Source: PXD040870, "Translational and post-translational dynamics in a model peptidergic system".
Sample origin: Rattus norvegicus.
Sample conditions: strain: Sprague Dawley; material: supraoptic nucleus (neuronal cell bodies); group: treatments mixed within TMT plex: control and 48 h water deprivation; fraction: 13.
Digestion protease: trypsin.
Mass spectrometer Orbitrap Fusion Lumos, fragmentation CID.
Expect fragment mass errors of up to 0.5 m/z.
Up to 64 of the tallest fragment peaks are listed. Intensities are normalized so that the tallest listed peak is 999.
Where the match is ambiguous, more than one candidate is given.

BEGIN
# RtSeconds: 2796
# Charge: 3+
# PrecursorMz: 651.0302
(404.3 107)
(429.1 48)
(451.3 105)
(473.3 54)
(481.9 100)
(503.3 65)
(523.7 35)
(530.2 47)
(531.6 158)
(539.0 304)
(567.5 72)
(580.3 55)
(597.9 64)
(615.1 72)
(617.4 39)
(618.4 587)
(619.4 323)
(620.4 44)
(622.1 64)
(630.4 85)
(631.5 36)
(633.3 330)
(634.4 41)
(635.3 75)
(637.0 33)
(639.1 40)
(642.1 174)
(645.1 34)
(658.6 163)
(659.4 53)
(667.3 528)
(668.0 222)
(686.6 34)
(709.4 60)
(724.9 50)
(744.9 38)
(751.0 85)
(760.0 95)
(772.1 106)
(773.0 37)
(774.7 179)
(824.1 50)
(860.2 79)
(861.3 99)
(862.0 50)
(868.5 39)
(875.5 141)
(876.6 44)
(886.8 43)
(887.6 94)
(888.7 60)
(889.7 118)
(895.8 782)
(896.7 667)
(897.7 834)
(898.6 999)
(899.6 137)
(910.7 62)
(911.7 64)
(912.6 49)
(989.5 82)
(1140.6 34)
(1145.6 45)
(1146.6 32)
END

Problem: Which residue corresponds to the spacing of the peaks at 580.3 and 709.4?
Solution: Observed difference: 129.1. Matching residue: glutamate (E). Residue mass: 129.0.

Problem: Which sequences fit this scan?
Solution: {"[TMTpro]-VVDQENPREEK[TMTpro]": 0.99}

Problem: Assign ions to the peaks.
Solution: 618.4 b3 | 667.3 y8²⁺ | 539.0 y6²⁺ | 774.7 y10²⁺ | 658.6 y8-H2O²⁺ | 875.5 b5 | 404.3 b1 | 451.3 y1 | 481.9 y5²⁺ | 751.0 b10²⁺ | 989.5 b6 | 503.3 b2 | 622.1 b8²⁺ | 709.4 y3 | 580.3 y2 | 724.9 y9²⁺ | 876.6 b5 13C | 686.6 b9²⁺

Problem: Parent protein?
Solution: Vacuolar protein sorting 13 homolog A (Vps13a, A0A8I5ZVN0), residues 125 to 135.

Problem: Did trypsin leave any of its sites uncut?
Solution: Missed sites: 1, after R8.

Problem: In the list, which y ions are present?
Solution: y1, y2, y3, y5, y6, y8, y9 and y10.